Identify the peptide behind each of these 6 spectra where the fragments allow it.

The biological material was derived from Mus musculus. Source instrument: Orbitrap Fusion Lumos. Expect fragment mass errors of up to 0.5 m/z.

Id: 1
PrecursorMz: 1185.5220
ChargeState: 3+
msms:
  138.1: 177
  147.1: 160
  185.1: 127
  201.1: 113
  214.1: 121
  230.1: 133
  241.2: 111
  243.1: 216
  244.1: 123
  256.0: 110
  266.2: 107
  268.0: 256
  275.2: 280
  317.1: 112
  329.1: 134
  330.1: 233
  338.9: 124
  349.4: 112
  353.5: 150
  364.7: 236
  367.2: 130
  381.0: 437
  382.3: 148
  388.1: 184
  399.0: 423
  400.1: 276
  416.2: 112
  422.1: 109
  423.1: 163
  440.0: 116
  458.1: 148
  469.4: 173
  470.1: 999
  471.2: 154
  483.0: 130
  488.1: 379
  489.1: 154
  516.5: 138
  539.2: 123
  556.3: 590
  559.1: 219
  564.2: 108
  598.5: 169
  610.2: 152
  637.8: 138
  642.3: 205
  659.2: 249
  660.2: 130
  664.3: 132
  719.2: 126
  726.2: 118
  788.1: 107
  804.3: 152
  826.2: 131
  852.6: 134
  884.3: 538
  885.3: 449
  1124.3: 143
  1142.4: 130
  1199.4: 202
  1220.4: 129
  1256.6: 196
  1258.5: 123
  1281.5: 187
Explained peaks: -
Match: no confident match
Neutral mass: 3553.544 Da

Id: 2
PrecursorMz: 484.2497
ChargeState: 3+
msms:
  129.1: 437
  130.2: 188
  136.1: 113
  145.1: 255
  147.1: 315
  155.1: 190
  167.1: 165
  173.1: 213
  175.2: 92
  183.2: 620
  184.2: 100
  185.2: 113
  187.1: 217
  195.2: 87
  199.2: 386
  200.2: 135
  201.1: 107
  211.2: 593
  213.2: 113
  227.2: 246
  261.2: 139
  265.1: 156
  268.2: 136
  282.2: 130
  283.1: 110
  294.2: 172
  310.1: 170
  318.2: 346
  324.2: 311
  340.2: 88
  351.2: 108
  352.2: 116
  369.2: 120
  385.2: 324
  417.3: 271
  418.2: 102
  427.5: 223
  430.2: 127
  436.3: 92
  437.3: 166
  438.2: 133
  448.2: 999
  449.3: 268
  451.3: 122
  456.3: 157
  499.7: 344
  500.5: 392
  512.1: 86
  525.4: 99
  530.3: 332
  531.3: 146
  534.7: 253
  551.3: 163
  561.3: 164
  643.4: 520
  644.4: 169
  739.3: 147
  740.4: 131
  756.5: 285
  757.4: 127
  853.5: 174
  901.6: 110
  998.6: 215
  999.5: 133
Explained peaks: 129.1 [y1-H2O] | 145.1 [a2] | 147.1 [y1] | 155.1 [b2-H2O] | 173.1 [b2] | 268.2 [b3-H2O] | 294.2 [y2] | 324.2 [b6 2+] | 351.2 [y3] | 430.2 [y4-H2O] | 448.2 [y4] | 449.3 [y4 iso1] | 451.3 [y8 2+] | 530.3 [b11-H3PO4 2+] | 534.7 [y9 2+ or y10-H3PO4 2+] | 561.3 [y5] | 901.6 [y8]
Match: ATLPS[Phospho]PDKLPGFK, probability 0.95
Elemental formula: C64H104N15O21P
Monoisotopic mass: 1449.7269 Da
From protein: Ubiquitin-like modifier-activating enzyme 1 (Uba1, Q02053)
Protein positions: 831-843
Neutral mass: 1449.727 Da
Order not shown by the fragments: A1-T2, L3-S5, D7-K8

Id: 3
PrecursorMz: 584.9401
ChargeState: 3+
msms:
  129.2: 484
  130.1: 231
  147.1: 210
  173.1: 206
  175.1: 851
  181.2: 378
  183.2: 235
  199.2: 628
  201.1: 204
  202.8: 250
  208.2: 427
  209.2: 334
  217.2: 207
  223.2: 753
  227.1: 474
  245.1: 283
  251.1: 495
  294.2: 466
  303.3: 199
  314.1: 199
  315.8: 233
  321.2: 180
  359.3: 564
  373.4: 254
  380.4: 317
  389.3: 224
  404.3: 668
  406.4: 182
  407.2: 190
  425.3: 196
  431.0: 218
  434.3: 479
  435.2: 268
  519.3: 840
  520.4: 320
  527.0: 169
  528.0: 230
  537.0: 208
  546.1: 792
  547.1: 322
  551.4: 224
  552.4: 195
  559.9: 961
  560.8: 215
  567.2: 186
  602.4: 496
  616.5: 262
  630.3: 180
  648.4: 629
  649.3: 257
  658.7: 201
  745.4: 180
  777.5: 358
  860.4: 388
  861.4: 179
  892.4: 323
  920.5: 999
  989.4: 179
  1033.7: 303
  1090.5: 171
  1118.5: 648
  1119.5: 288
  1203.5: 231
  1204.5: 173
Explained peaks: 175.1 [y1] | 202.8 [y3 2+] | 208.2 [b2-H2O] | 303.3 [y2] | 321.2 [b3-H2O] | 389.3 [y6 2+] | 404.3 [y3] | 434.3 [b4-H2O] | 519.3 [y4] | 520.4 [y4 iso1] | 602.4 [y10-H3PO4 2+] | 630.3 [y5-H2O] | 648.4 [y5] | 649.3 [y5 iso1] | 777.5 [y6] | 892.4 [y7] | 1090.5 [y9-H3PO4] | 1203.5 [y10-H3PO4] | 1204.5 [y10-H3PO4 iso1]
Match: QPLLLS[Phospho]EDEEDTKR, probability 0.99
Elemental formula: C70H118N19O31P
Monoisotopic mass: 1751.7979 Da
From protein: Eukaryotic translation initiation factor 3 subunit C (Eif3c, Q8R1B4)
Protein positions: 34-47
Neutral mass: 1751.798 Da
Order not shown by the fragments: Q1-E7

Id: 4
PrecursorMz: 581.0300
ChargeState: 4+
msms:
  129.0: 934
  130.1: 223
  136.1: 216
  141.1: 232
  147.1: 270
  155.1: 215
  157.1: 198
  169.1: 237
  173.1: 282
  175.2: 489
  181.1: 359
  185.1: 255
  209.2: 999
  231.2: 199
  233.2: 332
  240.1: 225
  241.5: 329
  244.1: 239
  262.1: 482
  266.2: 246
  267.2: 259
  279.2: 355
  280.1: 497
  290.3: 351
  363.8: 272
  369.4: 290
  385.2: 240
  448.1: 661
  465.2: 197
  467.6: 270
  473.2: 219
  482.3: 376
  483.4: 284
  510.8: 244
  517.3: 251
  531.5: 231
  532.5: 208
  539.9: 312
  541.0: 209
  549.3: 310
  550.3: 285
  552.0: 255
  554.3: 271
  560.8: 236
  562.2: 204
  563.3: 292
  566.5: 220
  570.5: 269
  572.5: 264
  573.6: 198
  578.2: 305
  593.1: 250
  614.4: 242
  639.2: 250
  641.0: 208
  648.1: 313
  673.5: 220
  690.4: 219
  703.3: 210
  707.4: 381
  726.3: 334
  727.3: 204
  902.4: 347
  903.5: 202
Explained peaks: 157.1 [y1-H2O] | 175.2 [y1] | 181.1 [a2] | 209.2 [b2] | 262.1 [b3-H2O] | 280.1 [b3] | 290.3 [y5 2+] | 385.2 [y3] | 448.1 [b5] | 482.3 [y4] | 517.3 [a6] | 690.4 [y6-NH3 or b14-H3PO4 2+] | 703.3 [b8] | 707.4 [y6]
Match: HAAPAPSAKSS[Phospho]PS[Phospho]KHQPPPIR, probability 0.50; alternatively HAAPAPSAKS[Phospho]S[Phospho]PSKHQPPPIR, probability 0.20; alternatively HAAPAPSAKS[Phospho]SPS[Phospho]KHQPPPIR, probability 0.15; alternatively HAAPAPS[Phospho]AKSS[Phospho]PSKHQPPPIR, probability 0.05
Same sequence; the site is what is uncertain.
From protein: Dihydropyrimidinase-related protein 1 (Crmp1, P97427)
Protein positions: 512-532
Neutral mass: 2320.091 Da

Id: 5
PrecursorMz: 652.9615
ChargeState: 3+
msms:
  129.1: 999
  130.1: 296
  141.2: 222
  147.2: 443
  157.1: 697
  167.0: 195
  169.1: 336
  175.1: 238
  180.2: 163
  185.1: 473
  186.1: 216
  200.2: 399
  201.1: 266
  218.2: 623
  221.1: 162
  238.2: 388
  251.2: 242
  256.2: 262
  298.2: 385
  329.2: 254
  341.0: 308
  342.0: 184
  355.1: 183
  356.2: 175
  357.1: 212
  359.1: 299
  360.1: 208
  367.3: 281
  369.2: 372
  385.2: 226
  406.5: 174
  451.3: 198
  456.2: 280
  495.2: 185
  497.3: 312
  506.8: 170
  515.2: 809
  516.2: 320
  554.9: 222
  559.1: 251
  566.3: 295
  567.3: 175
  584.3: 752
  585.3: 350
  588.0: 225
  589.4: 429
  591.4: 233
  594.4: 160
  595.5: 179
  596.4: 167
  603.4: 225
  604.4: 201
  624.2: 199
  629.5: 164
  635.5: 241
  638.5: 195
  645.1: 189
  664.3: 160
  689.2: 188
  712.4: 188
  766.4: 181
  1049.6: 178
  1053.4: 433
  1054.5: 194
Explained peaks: 129.1 [y1-H2O] | 147.2 [y1] | 157.1 [a2] | 185.1 [b2] | 200.2 [y2-H2O] | 218.2 [y2] | 238.2 [b3-H2O] | 256.2 [b3] | 329.2 [y3-H2O] | 385.2 [b4] | 451.3 [b9-H2O 2+] | 456.2 [b5] | 515.2 [y5] | 516.2 [y5 iso1] | 584.3 [b6 or y6-H3PO4] | 589.4 [b12-H3PO4 2+] | 624.2 [y17 3+] | 629.5 [b12-H2O 2+] | 638.5 [b12 2+ or y12-H3PO4 2+] | 664.3 [y6-H2O] | 712.4 [y7-H3PO4] | 1049.6 [b11-H3PO4]
Match: SPAEAKS[Phospho]PAEVKS[Phospho]PAEAK, probability 0.98
Elemental formula: C77H131N21O34P2
Monoisotopic mass: 1955.8643 Da
From protein: Neurofilament heavy polypeptide (Nefh, P19246)
Protein positions: 691-708
Neutral mass: 1955.863 Da
Order not shown by the fragments: K6-S13, P14-E16

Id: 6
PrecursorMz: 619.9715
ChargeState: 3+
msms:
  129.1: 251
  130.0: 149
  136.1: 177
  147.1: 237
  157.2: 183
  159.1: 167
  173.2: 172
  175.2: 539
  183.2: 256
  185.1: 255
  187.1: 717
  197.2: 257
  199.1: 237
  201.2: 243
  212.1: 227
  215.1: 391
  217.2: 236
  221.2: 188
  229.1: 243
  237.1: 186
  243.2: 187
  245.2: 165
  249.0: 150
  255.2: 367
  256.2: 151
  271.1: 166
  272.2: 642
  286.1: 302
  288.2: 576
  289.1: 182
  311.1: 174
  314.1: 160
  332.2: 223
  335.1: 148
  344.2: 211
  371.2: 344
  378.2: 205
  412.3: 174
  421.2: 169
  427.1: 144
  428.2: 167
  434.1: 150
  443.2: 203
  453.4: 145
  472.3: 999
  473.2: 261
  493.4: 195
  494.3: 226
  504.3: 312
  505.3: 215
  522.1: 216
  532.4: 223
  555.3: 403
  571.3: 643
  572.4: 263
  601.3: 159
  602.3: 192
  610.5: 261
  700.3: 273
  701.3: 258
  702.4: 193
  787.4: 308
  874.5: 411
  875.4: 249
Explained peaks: 175.2 [y1] | 187.1 [a2] | 215.1 [b2] | 255.2 [y2-NH3] | 272.2 [y2] | 286.1 [y5 2+] | 344.2 [b3-H2O] | 371.2 [y3] | 472.3 [y4] | 473.2 [y4 iso1] | 494.3 [y9 2+] | 571.3 [y5] | 572.4 [y5 iso1] | 700.3 [y6] | 787.4 [y7] | 874.5 [y8] | 875.4 [y8 iso1]
Match: ITFT[Phospho]PSSGISSEVTVPR, probability 0.45; alternatively ITFTPS[Phospho]SGISSEVTVPR, probability 0.30; alternatively ITFTPSS[Phospho]GISSEVTVPR, probability 0.15
Same sequence; the site is what is uncertain.
From protein: Tenascin-R (Tnr, Q8BYI9)
Protein positions: 718-734
Neutral mass: 1856.893 Da